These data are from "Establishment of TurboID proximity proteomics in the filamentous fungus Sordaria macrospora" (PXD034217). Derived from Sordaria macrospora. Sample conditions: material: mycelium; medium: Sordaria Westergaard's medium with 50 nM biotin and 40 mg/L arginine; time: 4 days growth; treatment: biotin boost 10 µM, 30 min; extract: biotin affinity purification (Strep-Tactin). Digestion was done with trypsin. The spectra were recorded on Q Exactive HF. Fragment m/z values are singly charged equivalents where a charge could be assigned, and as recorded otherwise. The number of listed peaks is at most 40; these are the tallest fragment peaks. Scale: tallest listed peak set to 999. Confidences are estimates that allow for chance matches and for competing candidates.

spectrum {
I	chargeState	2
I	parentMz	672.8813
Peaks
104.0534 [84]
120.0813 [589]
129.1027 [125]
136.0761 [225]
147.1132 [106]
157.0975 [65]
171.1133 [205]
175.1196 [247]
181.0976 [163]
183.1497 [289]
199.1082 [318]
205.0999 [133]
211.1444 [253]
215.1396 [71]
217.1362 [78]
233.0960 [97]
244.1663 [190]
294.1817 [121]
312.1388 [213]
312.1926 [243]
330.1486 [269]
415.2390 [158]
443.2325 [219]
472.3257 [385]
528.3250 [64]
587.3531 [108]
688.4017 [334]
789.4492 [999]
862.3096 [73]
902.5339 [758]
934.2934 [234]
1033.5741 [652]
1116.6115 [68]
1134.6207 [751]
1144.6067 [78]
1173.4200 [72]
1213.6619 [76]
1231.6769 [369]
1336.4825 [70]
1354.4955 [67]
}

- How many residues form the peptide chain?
  The peptide is 12 residues long.

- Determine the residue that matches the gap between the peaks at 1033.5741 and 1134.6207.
  The gap amounts to 101.0466; the matching residue is threonine (T) at residue mass 101.0477.

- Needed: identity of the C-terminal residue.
  The residue is arginine (R).

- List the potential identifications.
  #1 LPTMLTTDLALR (99%)

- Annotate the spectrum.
  175.1196 is y1, 472.3257 is y4, 587.3531 is y5, 688.4017 is y6, 789.4492 is y7, 902.5339 is y8, 1033.5741 is y9, 1134.6207 is y10, 1231.6769 is y11, 211.1444 is b2, 312.1926 is b3, 443.2325 is b4, 1116.6115 is y10-H2O, 1213.6619 is y11-H2O, 294.1817 is b3-H2O, 183.1497 is a2, 415.2390 is a4, 171.1133 is internal PT-CO, 181.0976 is internal PT-H2O, 199.1082 is internal PT, 205.0999 is internal TM-CO, 215.1396 is internal LT, 233.0960 is internal TM, 312.1388 is internal PTM-H2O, 330.1486 is internal PTM, 104.0534 is imm. M

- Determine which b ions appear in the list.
  b2, b3 and b4.

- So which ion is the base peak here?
  For m/z 789.4492, the assignment is y7: the last 7 residues (TTDLALR), charge 1+.